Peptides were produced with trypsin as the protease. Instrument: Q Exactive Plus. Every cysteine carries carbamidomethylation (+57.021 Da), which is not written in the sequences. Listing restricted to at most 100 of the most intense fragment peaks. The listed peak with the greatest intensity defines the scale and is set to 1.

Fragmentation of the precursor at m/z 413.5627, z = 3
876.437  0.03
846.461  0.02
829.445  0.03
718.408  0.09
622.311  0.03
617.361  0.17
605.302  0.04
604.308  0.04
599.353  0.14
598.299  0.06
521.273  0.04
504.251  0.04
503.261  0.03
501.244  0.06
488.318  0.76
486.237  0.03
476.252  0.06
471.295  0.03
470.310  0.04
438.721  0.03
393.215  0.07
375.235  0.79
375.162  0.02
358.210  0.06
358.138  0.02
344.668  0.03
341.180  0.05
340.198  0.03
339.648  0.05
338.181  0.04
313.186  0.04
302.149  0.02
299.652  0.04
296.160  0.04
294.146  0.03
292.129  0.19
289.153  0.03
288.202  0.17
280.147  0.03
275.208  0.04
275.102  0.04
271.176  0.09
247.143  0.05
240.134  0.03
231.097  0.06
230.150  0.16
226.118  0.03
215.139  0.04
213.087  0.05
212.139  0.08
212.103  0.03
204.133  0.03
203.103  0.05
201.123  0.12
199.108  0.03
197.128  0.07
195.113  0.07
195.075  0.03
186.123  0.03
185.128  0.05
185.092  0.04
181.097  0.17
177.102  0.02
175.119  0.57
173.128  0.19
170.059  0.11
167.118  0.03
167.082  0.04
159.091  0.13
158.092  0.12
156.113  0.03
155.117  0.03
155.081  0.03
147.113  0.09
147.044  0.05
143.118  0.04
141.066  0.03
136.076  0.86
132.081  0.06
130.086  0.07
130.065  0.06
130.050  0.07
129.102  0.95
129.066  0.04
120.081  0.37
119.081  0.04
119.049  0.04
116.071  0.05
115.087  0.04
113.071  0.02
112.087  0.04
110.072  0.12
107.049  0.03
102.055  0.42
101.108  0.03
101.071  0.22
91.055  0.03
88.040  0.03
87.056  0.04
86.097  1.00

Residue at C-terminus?
Arginine (R).

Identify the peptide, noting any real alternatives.
TKYQTELSLR
Probability correct: 0.98
Next best: none

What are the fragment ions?
86.097 -> L/I immonium, 101.071 -> Q immonium, 101.108 -> K immonium, 102.055 -> E immonium, 112.087 -> R-NH3 immonium, 136.076 -> Y immonium, 158.092 -> y1-NH3+, 173.128 -> internal LS-CO, 175.119 -> y1+, 201.123 -> internal LS, 203.103 -> internal TE-CO, 212.139 -> b2-H2O+, 213.087 -> internal TE-H2O, 230.150 -> b2+, 231.097 -> internal TE, 271.176 -> y2-NH3+, 288.202 -> y2+, 292.129 -> internal YQ, 358.210 -> y3-NH3+, 375.235 -> y3+, 393.215 -> b3+, 470.310 -> y4-H2O+, 471.295 -> y4-NH3+, 488.318 -> y4+, 503.261 -> b4-H2O+, 504.251 -> b4-NH3+, 521.273 -> b4+, 599.353 -> y5-H2O+, 604.308 -> b5-H2O+, 617.361 -> y5+, 622.311 -> b5+, 718.408 -> y6+, 829.445 -> y7-NH3+, 846.461 -> y7+

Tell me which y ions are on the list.
y1, y2, y3, y4, y5, y6 and y7.

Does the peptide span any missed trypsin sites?
The sequence shows 1: after K2.

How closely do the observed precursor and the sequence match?
Since the calculated m/z is 413.5628, the error works out to -0.3 ppm.

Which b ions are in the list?
b2, b3, b4 and b5.